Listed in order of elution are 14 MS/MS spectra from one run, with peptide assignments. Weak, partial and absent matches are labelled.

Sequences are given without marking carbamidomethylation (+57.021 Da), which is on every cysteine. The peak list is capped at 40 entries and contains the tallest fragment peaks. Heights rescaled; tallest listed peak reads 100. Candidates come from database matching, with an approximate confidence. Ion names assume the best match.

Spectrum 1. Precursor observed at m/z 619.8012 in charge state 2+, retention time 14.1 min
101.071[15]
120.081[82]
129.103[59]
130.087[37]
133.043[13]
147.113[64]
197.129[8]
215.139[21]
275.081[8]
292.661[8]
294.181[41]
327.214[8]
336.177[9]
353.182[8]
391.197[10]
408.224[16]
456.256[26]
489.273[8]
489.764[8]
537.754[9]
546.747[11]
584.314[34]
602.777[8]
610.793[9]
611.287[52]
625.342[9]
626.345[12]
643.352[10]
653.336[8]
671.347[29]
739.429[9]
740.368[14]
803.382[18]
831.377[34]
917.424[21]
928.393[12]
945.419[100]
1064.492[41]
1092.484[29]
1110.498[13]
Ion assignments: 101.071 Imm-Q, 120.081 Imm-F, 129.103 y1-18, 130.087 y1-17, 133.043 Imm-C(cam), 147.113 y1, 275.081 internal-CN, 292.661 b5^2, 294.181 y2, 327.214 b3, 336.177 b6^2, 391.197 y3-17, 408.224 y3, 456.256 b4, 546.747 b9^2, 584.314 b5, 610.793 precursor-18^2, 611.287 precursor-17^2, 643.352 a6, 653.336 b6-18, 671.347 b6, 803.382 a7, 831.377 b7, 917.424 a8, 928.393 b8-17, 945.419 b8, 1064.492 a9, 1092.484 b9
Leading candidate: RGLEQSCNFK
ID confidence: 0.99
Molecular formula: C51H83N17O17S | Observed mass: 1237.588 Da

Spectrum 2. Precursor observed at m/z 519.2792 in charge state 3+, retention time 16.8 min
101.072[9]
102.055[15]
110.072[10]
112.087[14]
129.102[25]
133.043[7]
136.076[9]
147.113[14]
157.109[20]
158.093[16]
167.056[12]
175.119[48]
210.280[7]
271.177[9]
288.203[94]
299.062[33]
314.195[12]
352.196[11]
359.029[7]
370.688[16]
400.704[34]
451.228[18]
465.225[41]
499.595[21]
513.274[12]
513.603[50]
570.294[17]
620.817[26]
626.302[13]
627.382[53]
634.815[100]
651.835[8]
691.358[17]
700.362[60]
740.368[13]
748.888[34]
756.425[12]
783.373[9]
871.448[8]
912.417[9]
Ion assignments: 102.055 Imm-E, 112.087 Imm-R-17, 157.109 y1-18, 158.093 y1-17, 175.119 y1, 271.177 y2-17, 288.203 y2, 314.195 y5^2, 400.704 b7^2, 465.225 b8^2, 513.274 precursor-18^3, 513.603 precursor-17^3, 570.294 b10^2, 626.302 b11-17^2, 627.382 y5, 634.815 b11^2, 651.835 y11^2, 691.358 b12^2, 700.362 y12^2, 756.425 y6, 783.373 b7-17, 871.448 y7, 912.417 b8-17
Leading candidate: RPSSTRDEPLELR
ID confidence: 0.99
Molecular formula: C64H110N22O23 | Observed mass: 1554.816 Da

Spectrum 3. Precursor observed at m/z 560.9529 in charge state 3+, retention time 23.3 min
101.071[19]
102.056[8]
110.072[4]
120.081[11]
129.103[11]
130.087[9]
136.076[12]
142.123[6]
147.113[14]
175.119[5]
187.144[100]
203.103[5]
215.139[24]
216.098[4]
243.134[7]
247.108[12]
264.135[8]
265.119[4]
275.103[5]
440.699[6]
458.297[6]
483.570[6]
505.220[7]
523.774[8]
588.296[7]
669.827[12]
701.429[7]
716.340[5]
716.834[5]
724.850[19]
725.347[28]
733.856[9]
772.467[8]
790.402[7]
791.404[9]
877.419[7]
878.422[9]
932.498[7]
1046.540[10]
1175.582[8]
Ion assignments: 101.071 Imm-Q, 102.056 Imm-E, 129.103 y1-18, 130.087 y1-17, 136.076 Imm-Y, 147.113 y1, 187.144 a2, 215.139 b2, 458.297 y4, 523.774 y9^2, 588.296 y10^2, 669.827 y11^2, 701.429 y6, 724.850 y12-18^2, 725.347 y12-17^2, 733.856 y12^2, 772.467 y7, 790.402 y13^2, 932.498 y8, 1046.540 y9, 1175.582 y10
Leading candidate: TIQYENCASRPTIK
ID confidence: 0.99
Molecular formula: C71H117N21O24S | Observed mass: 1679.837 Da

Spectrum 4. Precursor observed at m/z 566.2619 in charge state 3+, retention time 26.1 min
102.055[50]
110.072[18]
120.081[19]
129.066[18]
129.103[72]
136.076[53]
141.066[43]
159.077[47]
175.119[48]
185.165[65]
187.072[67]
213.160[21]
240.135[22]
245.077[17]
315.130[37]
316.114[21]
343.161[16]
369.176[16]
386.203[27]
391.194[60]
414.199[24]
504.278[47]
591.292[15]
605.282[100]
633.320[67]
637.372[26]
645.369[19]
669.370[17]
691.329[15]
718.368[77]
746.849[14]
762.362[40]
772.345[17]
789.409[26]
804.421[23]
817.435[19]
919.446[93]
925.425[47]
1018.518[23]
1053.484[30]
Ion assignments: 102.055 Imm-E, 136.076 Imm-Y, 159.077 a2, 175.119 y1, 187.072 b2, 316.114 b3, 386.203 internal-EKQ, 391.194 y3, 504.278 y4, 591.292 y9^2, 633.320 y5, 691.329 y11^2, 746.849 y12-18^2, 762.362 y6, 772.345 b7, 925.425 y7, 1053.484 y8
Leading candidate: ADEAEKQYEEISER
ID confidence: 0.99
Molecular formula: C70H109N19O30 | Observed mass: 1695.764 Da

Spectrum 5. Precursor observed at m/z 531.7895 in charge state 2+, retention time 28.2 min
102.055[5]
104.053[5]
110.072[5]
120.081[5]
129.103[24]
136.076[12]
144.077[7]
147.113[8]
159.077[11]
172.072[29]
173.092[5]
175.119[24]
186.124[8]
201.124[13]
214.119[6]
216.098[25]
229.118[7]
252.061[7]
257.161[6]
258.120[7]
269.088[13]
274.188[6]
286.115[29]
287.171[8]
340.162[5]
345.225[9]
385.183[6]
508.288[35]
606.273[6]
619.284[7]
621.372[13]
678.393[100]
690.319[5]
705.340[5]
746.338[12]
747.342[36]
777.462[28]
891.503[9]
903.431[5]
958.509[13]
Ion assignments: 136.076 Imm-Y, 144.077 a2, 172.072 b2, 175.119 y1, 186.124 internal-NV-28, 214.119 internal-NV, 257.161 y2-17, 258.120 a3, 269.088 b3-17, 274.188 y2, 286.115 b3, 345.225 y3, 385.183 b4, 508.288 y4, 621.372 y5, 678.393 y6, 777.462 y7, 891.503 y8
Leading candidate: NGNVGIYAVR
ID confidence: 0.99
Molecular formula: C46H75N15O14 | Observed mass: 1061.564 Da

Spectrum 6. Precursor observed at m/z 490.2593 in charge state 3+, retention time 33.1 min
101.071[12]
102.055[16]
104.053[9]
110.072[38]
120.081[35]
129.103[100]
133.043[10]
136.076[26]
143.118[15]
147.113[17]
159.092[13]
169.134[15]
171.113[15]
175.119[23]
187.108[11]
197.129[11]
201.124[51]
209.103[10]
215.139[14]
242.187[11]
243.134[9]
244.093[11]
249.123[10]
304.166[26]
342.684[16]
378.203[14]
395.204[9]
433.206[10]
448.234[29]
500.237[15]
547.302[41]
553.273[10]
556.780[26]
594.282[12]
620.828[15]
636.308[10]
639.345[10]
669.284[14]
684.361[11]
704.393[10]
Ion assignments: 102.055 Imm-E, 110.072 Imm-H, 133.043 Imm-C(cam), 175.119 y1, 201.124 a2, 342.684 y5^2, 378.203 y6^2, 448.234 y3, 500.237 y8^2, 547.302 y4, 556.780 y9^2, 620.828 y10^2, 684.361 y5
Leading candidate: DLKLEDAHVICR
ID confidence: 0.99
Molecular formula: C62H105N19O20S | Observed mass: 1467.756 Da

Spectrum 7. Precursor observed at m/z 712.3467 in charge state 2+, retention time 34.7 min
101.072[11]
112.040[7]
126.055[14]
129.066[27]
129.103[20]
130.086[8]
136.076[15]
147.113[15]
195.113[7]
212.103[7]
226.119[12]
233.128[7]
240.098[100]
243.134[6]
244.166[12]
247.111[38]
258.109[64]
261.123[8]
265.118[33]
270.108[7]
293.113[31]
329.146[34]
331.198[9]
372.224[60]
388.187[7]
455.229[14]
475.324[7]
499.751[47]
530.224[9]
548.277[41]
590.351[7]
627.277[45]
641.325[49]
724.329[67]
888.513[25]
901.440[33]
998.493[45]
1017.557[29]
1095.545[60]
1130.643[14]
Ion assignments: 101.072 Imm-Q, 129.103 y1-18, 130.086 y1-17, 136.076 Imm-Y, 147.113 y1, 195.113 internal-PP, 226.119 internal-PQ, 233.128 internal-PY-28, 240.098 b2-18, 258.109 b2, 261.123 internal-PY, 270.108 internal-PGD, 329.146 b3, 372.224 y3, 455.229 internal-PPPY, 499.751 y9^2, 530.224 internal-PYPGD, 548.277 y10^2, 627.277 internal-PPYPGD, 641.325 y6, 901.440 y8, 998.493 y9, 1095.545 y10
Leading candidate: (ac)-SQAPPPYPGDPQK
ID confidence: 0.99
Molecular formula: C64H94N16O21 | Observed mass: 1422.679 Da

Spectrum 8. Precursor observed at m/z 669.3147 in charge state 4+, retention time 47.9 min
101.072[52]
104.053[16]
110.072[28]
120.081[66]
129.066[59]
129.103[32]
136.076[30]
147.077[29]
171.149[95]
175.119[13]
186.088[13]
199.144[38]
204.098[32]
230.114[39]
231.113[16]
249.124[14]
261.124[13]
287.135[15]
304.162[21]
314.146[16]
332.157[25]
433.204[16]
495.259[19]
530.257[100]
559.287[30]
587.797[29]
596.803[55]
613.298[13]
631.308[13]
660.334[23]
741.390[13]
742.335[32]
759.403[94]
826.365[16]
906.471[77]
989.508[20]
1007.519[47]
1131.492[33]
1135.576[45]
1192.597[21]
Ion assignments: 101.072 Imm-Q, 104.053 Imm-M, 110.072 Imm-H, 120.081 Imm-F, 136.076 Imm-Y, 171.149 a2, 175.119 y1, 199.144 b2, 230.114 internal-TQ, 261.124 internal-PY, 287.135 y2-17, 304.162 y2, 433.204 y3, 530.257 y4, 559.287 b5, 613.298 b6-17, 742.335 y6, 1131.492 y9
Leading candidate: VVMTQATHLYFDHPYEPDPEER
ID confidence: 0.80
Other contenders: VVM(ox)TQATHLFFDHPYEPDPEER - 0.05
Observed mass: 2673.230 Da

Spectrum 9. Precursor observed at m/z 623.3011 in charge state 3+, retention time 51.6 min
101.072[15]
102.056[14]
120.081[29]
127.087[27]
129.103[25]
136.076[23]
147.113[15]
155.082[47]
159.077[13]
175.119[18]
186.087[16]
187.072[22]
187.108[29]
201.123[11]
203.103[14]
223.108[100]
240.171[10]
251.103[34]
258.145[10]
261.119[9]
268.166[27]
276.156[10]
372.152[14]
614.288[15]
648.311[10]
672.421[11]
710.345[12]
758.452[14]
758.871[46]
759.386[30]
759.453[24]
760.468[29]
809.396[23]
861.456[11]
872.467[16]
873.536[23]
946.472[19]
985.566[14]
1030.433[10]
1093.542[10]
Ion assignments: 102.056 Imm-E, 129.103 y1-18, 136.076 Imm-Y, 147.113 y1, 223.108 a2, 251.103 b2, 258.145 y2-18, 276.156 y2, 710.345 y12^2, 758.871 y13^2, 809.396 y14^2, 861.456 y7
Leading candidate: SYTPEDADKTLEELEK
ID confidence: 0.90
Molecular formula: C80H126N18O33 | Observed mass: 1866.881 Da

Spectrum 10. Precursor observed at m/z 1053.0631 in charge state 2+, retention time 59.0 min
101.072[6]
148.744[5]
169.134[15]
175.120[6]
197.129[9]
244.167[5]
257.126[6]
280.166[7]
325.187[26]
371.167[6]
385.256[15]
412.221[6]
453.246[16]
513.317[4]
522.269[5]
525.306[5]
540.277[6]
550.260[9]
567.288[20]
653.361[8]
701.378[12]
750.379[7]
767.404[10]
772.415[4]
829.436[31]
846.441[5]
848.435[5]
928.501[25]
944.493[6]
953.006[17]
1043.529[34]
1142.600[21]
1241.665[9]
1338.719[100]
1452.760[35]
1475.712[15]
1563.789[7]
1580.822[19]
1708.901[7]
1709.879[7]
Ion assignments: 101.072 Imm-Q, 169.134 internal-PV-28, 175.120 y1, 197.129 internal-PV, 257.126 internal-QQ, 280.166 b3-18, 325.187 internal-PVQ, 371.167 internal-QQN, 385.256 y3, 412.221 internal-SPVQ, 453.246 internal-PVQQ, 513.317 y4, 522.269 y10^2, 525.306 b5, 567.288 internal-PVQQN, 653.361 b6, 701.378 y6, 750.379 b7-17, 767.404 b7, 772.415 y7, 829.436 y8, 846.441 b8-18, 928.501 y9, 944.493 y18-17^2, 953.006 y18^2, 1043.529 y10, 1142.600 y11, 1241.665 y12, 1338.719 y13, 1452.760 y14, 1563.789 y15-17, 1580.822 y15
Leading candidate: ISPVQQNPVVDVGAGMQPLR
ID confidence: 0.99
Molecular formula: C91H153N27O28S | Observed mass: 2104.112 Da

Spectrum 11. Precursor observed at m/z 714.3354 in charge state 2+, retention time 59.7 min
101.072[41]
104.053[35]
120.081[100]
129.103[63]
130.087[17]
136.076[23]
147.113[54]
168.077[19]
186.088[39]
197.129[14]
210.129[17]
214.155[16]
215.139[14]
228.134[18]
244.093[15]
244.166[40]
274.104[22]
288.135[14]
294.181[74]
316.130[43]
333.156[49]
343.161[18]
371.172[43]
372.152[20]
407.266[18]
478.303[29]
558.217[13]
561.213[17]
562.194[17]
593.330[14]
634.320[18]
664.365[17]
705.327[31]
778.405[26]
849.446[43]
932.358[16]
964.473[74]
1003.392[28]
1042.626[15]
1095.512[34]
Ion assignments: 101.072 a1, 104.053 Imm-M, 120.081 Imm-F, 129.103 y1-18, 130.087 y1-17, 147.113 y1, 168.077 b2-18, 186.088 b2, 294.181 y2, 316.130 b3-17, 333.156 b3, 372.152 internal-DANA, 407.266 y3, 478.303 y4, 561.213 b5-18, 562.194 b5-17, 593.330 y5, 664.365 y6, 705.327 precursor-18^2, 778.405 y7, 849.446 y8, 932.358 b9-18, 964.473 y9, 1003.392 b10-18, 1095.512 y10
Leading candidate: QGFMDANADAIFK
ID confidence: 0.99
Molecular formula: C63H94N16O20S | Observed mass: 1426.656 Da

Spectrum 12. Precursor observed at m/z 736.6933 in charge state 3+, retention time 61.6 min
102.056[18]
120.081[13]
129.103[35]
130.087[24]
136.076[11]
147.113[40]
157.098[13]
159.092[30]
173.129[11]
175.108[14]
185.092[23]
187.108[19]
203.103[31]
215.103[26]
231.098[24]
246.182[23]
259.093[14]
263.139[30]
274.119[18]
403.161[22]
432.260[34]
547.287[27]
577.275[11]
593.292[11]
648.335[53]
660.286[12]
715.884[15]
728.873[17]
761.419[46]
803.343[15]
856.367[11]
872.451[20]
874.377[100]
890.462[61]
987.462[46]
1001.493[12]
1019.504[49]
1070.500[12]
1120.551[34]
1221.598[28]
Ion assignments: 102.056 Imm-E, 129.103 y1-18, 130.087 y1-17, 147.113 y1, 159.092 Imm-W, 175.108 internal-TT-28, 185.092 internal-TT-18, 187.108 a2, 203.103 internal-TT, 215.103 b2, 231.098 internal-TE, 246.182 y2, 259.093 internal-EE, 403.161 internal-TDW, 432.260 y3, 547.287 y4, 648.335 y5, 761.419 y6, 803.343 b7, 856.367 b8-18, 872.451 y7-18, 874.377 b8, 890.462 y7, 987.462 b9, 1001.493 y8-18, 1019.504 y8, 1070.500 b10-18, 1120.551 y9, 1221.598 y10
Leading candidate: VDTDKDEAITTEELTDWVK
ID confidence: 0.99
Molecular formula: C95H150N22O38 | Observed mass: 2207.058 Da

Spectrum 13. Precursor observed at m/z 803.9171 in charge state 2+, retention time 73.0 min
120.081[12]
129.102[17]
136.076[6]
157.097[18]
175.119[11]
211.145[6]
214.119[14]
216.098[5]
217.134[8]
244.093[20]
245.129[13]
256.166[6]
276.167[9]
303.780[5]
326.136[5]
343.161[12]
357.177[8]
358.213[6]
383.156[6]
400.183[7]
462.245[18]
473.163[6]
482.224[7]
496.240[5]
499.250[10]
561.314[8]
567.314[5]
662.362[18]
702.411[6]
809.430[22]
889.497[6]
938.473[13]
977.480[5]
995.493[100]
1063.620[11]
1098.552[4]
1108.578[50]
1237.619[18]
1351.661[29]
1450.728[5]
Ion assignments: 120.081 Imm-F, 129.102 a2, 157.097 b2, 175.119 y1, 214.119 internal-VN, 216.098 internal-NE-28, 244.093 internal-NE, 256.166 b3, 276.167 y2, 343.161 internal-VNE, 357.177 internal-NEL, 462.245 y3, 482.224 b5-17, 499.250 b5, 561.314 y4, 662.362 y5, 809.430 y6, 938.473 y7, 977.480 y8-18, 995.493 y8, 1108.578 y9, 1237.619 y10, 1351.661 y11, 1450.728 y12
Leading candidate: GVVNELGEFTVWTR
ID confidence: 0.99
Molecular formula: C73H111N19O22 | Observed mass: 1605.820 Da

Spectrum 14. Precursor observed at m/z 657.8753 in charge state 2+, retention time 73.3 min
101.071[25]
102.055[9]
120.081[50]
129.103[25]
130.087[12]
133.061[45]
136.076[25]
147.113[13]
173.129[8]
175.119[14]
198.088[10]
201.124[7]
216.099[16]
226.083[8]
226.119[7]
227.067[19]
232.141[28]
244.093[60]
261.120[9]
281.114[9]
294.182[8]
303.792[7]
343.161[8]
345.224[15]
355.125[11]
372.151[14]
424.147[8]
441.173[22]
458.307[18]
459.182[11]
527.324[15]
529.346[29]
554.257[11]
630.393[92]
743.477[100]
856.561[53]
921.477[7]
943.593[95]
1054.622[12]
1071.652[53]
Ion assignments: 101.071 Imm-Q, 173.129 internal-SL-28, 175.119 y1, 201.124 internal-SL, 216.099 a2, 226.083 b2-18, 227.067 b2-17, 232.141 y2, 244.093 b2, 345.224 y3, 355.125 b3-17, 372.151 b3, 441.173 b4-18, 458.307 y4, 459.182 b4, 527.324 y10-18^2, 529.346 y5, 554.257 b5-18, 630.393 y6, 743.477 y7, 856.561 y8, 943.593 y9, 1054.622 y10-17, 1071.652 y10
Leading candidate: DQQSLITALIGR
ID confidence: 0.99
Molecular formula: C56H99N17O19 | Observed mass: 1313.736 Da

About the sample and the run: The specimen is from Actinia fragacea. Conditions of this sample: extract: SDT buffer protein extract, trypsin digest. Proteolysis: trypsin. For these measurements the instrument was Q Exactive HF and fragmentation was done by HCD.